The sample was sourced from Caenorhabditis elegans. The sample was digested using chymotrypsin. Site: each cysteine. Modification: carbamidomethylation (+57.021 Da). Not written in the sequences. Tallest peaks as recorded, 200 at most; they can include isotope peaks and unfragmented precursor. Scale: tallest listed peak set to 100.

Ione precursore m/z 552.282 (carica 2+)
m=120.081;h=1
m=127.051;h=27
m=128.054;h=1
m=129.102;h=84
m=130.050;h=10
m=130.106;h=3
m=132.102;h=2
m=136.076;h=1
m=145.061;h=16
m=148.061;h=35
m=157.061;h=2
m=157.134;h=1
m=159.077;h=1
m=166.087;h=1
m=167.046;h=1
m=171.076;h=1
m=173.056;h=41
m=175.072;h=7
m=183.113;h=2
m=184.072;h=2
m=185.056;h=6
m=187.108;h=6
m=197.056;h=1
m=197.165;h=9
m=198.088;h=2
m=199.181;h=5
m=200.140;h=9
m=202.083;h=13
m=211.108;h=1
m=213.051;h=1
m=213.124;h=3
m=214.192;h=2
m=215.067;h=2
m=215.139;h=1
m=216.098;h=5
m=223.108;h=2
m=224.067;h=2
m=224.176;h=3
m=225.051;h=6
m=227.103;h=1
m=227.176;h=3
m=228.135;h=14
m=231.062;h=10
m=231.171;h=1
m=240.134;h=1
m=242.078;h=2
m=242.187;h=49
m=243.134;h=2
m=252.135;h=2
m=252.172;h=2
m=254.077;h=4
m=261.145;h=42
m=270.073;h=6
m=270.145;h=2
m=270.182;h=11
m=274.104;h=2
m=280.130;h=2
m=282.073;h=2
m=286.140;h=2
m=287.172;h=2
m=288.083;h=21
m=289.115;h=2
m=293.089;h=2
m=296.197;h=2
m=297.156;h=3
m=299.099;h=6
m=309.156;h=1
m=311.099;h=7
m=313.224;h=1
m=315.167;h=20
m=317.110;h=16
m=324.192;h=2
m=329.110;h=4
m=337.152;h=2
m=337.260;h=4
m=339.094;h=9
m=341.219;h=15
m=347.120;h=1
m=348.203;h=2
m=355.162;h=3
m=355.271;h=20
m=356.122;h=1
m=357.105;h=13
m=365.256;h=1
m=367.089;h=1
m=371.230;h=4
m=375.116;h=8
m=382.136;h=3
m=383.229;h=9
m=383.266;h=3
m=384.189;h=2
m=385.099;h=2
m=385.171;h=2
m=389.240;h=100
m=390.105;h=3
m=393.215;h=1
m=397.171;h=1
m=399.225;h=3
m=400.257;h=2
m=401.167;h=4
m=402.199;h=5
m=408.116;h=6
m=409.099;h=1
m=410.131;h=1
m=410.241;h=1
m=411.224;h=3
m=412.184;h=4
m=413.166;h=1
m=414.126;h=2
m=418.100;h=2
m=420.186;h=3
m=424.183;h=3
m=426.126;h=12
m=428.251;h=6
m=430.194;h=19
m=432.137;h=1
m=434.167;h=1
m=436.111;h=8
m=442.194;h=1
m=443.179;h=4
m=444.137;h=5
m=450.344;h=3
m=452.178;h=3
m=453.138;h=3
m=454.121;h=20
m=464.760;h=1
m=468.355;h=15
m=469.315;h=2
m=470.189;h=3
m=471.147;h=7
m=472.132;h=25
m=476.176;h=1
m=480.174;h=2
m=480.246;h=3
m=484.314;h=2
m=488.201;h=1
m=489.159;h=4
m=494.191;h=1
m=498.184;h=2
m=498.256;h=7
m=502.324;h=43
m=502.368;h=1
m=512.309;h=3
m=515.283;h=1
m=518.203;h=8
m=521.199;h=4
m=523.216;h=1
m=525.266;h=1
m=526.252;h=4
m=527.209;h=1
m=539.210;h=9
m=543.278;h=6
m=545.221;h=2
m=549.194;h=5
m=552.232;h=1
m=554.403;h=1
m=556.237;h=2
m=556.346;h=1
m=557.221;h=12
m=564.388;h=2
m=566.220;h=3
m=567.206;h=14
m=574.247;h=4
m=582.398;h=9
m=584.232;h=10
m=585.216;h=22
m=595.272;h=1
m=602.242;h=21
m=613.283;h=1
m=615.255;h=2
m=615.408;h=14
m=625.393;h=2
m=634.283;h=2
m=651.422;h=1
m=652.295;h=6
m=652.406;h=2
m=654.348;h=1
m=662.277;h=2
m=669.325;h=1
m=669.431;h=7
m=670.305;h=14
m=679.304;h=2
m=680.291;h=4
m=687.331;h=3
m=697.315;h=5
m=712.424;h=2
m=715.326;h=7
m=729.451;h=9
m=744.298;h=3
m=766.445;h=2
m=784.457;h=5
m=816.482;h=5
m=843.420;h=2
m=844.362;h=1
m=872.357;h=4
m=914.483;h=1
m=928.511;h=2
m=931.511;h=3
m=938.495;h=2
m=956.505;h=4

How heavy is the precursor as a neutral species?
Mass (neutral) 1102.549 Da, computed as (m/z − 1.00728) × 2.

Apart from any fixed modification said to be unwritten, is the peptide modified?
Negative.

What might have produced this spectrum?
GDDSNLIKIE
Probability correct: 0.99

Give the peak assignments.
y3 389.240, internal IK 242.187, y4 502.324, y2 261.145, b2 173.056, y1 148.061, b5-NH3 472.132, b6-NH3 585.216, b3 288.083, b6 602.242, internal LIK 355.271, internal SNL 315.167, internal DSNL 430.194, internal DSN 317.110, a2 145.061, internal LIKI 468.355, internal NLI 341.219, internal NL 228.135, y5 615.408, b4-H2O 357.105, internal SN 202.083, y1-H2O 130.050, b6-H2O 584.232, internal DD 231.062, y6 729.451, internal NL-CO 200.140, b4 375.116, b5-H2O 471.147, b7 715.326, internal SNLI 428.251, internal DSN-H2O 299.099, b3-H2O 270.073, precursor-H2O++ 543.278, internal LI-CO 199.181, b7-H2O 697.315, y7 816.482, b5 489.159, y3-H2O 371.230, a6 574.247, b9 956.505, a7 687.331, internal LI 227.176, y8 931.511, internal SNL-H2O 297.156, y4-H2O 484.314, y6-NH3 712.424, internal IK-CO 214.192, internal SN-H2O 184.072, y2-H2O 243.134, internal NLIK 469.315, b9-H2O 938.495, a9 928.511, b8 843.420, internal DDSN 432.137, a4 347.120, y8-NH3 914.483

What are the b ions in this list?
b2, b3, b4, b5, b6, b7, b8 and b9.

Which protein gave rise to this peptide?
Chaperonin homolog Hsp-60, mitochondrial (hsp-60, P50140), residues 317 to 326 (shared; other genes: 1).